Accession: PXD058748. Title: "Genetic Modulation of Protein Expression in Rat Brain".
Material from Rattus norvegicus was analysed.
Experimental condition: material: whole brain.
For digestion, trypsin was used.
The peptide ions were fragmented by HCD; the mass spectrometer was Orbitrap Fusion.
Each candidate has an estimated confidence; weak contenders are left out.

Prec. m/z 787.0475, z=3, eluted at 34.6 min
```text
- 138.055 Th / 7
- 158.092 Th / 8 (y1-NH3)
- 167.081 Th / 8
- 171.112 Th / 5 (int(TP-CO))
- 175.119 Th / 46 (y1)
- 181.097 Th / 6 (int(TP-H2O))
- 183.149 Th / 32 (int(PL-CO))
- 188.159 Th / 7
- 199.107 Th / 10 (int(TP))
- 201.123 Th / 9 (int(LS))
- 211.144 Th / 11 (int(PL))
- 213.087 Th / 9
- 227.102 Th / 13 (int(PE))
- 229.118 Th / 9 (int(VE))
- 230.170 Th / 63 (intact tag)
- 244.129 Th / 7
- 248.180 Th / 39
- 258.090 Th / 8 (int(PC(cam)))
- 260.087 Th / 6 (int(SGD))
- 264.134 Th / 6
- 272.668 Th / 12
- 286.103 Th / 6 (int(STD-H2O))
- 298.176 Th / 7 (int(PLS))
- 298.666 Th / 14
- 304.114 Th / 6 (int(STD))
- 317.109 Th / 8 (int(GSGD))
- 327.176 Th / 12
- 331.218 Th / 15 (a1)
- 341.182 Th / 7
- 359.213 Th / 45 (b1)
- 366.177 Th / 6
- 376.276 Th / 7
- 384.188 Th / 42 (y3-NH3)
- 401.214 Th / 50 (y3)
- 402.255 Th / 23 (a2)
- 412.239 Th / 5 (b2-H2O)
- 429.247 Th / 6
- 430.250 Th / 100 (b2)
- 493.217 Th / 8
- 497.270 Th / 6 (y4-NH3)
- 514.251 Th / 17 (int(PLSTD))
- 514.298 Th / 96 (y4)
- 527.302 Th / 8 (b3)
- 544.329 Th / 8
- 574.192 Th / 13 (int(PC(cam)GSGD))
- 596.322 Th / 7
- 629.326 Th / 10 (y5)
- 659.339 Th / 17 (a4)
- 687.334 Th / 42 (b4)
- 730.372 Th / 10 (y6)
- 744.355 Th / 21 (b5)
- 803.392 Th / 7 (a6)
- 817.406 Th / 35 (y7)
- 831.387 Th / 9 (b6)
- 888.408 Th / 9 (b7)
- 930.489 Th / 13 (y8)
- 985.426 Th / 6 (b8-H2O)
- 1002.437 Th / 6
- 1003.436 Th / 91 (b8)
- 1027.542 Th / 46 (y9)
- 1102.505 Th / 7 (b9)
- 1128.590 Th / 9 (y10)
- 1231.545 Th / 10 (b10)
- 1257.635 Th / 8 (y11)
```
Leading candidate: (tmt)-EAPC(cam)GSGDVETPLSTDIPER, probability 99%
Modifications: a TMT 6/10/11-plex tag on the N-terminus and carbamidomethylation on C4
Calculated mass: 2358.1212 Da
Bond coverage: 18 of 19
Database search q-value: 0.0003
Precursor neutral mass: 2358.121 Da
Residues the ladder does not order: P18-E19